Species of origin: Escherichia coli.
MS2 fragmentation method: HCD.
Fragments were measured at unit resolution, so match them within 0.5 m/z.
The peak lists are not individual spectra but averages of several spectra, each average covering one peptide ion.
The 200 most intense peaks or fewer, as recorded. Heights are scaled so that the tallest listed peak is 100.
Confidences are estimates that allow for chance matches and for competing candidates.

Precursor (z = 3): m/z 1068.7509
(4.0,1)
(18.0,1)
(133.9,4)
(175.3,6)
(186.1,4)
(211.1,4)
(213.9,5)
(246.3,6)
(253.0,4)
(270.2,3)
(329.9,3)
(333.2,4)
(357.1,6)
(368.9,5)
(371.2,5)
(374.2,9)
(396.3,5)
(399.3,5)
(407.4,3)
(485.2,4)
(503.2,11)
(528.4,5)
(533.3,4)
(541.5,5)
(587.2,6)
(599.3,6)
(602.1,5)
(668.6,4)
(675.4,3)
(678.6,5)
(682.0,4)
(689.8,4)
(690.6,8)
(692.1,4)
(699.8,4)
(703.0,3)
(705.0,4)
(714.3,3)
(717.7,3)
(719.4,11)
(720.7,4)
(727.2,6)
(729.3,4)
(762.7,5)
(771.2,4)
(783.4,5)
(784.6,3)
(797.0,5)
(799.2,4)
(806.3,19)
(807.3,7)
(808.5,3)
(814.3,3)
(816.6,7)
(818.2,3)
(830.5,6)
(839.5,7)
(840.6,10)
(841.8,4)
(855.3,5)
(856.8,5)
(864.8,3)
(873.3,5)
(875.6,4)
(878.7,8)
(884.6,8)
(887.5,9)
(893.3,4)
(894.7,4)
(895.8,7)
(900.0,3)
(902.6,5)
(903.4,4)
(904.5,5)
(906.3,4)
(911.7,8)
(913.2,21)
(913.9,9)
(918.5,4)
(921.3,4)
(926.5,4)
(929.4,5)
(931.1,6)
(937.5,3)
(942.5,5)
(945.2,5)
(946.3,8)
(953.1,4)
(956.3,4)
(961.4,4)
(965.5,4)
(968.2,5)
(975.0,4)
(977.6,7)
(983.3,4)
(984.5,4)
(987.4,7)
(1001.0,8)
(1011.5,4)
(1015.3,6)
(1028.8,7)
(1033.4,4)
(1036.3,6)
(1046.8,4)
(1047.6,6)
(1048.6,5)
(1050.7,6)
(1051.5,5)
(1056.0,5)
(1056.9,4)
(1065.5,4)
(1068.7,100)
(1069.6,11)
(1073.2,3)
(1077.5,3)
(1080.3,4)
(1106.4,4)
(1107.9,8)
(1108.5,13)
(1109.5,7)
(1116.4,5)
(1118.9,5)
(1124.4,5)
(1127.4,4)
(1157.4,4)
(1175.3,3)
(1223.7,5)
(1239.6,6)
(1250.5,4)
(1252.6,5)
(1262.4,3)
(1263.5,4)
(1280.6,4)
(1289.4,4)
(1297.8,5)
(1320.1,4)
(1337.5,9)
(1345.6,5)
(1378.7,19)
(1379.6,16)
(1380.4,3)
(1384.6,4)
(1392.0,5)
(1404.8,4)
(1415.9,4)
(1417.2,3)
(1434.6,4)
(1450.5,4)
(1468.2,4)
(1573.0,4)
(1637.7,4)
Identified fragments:
- y1, 175.3
- y2, 246.3
- y3, 374.2
- y4, 503.2
- y6, 719.4
- y7, 806.3
- y8, 937.5
- y9, 1051.5
- y10, 1108.5
- y11, 1223.7
- y12, 1280.6
- y13, 1337.5
- y18++, 913.9
- y21++, 1028.8
- b2, 186.1
- b15, 1378.7
- b24++, 1077.5
- y12-NH3, 1263.5
- y14-H2O, 1434.6
- y7 iso1, 807.3
- y10 iso1, 1109.5
- b15 iso1, 1379.6
Candidate peptides:
* NASNDGSEGM(ox)LGAGTGMDAN(deam)GGN(deam)GNMSSEEQAR	toss-up
* NASN(deam)DGSEGM(ox)LGAGTGMDANGGN(deam)GNMSSEEQAR	long shot
* NASN(deam)DGSEGMLGAGTGM(ox)DANGGN(deam)GNMSSEEQAR	long shot
* N(deam)ASNDGSEGM(ox)LGAGTGMDANGGN(deam)GNMSSEEQAR	long shot
Protein's organism: Escherichia coli